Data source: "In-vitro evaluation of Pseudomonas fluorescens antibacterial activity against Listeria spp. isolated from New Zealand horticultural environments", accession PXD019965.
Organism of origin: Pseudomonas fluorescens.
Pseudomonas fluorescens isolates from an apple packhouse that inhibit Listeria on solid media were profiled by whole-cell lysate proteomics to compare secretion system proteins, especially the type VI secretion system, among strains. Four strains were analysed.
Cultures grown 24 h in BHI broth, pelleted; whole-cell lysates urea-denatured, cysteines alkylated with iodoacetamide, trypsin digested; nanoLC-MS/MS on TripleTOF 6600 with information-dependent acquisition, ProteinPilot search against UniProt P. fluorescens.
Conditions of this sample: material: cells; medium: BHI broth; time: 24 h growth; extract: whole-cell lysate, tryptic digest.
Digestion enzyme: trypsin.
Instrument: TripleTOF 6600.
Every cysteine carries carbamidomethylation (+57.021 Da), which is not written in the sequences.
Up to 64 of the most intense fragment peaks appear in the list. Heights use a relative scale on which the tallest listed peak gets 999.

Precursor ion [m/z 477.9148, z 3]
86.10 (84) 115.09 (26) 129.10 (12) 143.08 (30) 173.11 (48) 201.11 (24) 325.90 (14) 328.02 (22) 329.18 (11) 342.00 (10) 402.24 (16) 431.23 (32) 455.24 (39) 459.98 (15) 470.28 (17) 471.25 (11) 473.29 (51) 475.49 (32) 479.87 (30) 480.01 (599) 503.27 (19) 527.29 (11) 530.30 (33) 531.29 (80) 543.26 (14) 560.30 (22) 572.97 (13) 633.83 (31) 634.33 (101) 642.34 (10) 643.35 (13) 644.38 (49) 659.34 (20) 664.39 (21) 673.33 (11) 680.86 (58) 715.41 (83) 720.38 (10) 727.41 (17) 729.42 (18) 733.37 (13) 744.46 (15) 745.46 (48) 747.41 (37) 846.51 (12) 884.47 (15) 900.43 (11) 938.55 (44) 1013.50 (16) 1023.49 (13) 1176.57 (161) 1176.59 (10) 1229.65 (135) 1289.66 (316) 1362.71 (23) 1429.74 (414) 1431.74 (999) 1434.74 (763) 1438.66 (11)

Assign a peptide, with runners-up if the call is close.
AAIYEHLMTSPAK (confidence 99%)

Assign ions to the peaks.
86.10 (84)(immonium L/I) 115.09 (26)(a2) 129.10 (12)(y1-H2O) 143.08 (30)(b2) 173.11 (48)(unknown) 201.11 (24)(unknown) 325.90 (14)(unknown) 328.02 (22)(unknown) 329.18 (11)(unknown) 342.00 (10)(unknown) 402.24 (16)(unknown) 431.23 (32)(unknown) 455.24 (39)(unknown) 459.98 (15)(unknown) 470.28 (17)(unknown) 471.25 (11)(unknown) 473.29 (51)(unknown) 475.49 (32)(unknown) 479.87 (30)(unknown) 480.01 (599)(unknown) 503.27 (19)(unknown) 527.29 (11)(unknown) 530.30 (33)(unknown) 531.29 (80)(unknown) 543.26 (14)(unknown) 560.30 (22)(unknown) 572.97 (13)(unknown) 633.83 (31)(unknown) 634.33 (101)(y6) 642.34 (10)(unknown) 643.35 (13)(unknown) 644.38 (49)(unknown) 659.34 (20)(unknown) 664.39 (21)(unknown) 673.33 (11)(unknown) 680.86 (58)(y12(2+)) 715.41 (83)(unknown) 720.38 (10)(unknown) 727.41 (17)(unknown) 729.42 (18)(unknown) 733.37 (13)(unknown) 744.46 (15)(unknown) 745.46 (48)(unknown) 747.41 (37)(y7) 846.51 (12)(unknown) 884.47 (15)(y8) 900.43 (11)(unknown) 938.55 (44)(unknown) 1013.50 (16)(y9) 1023.49 (13)(unknown) 1176.57 (161)(y10) 1176.59 (10)(unknown) 1229.65 (135)(unknown) 1289.66 (316)(y11) 1362.71 (23)(unknown) 1429.74 (414)(unknown) 1431.74 (999)(precursor) 1434.74 (763)(unknown) 1438.66 (11)(unknown)
Likely co-fragmented peptide: AEDWRLEVAGQR, 3+, precursor 477.24. Ions: y5 (530.30), y6 (659.34), b7 (900.43), y10 (1229.65)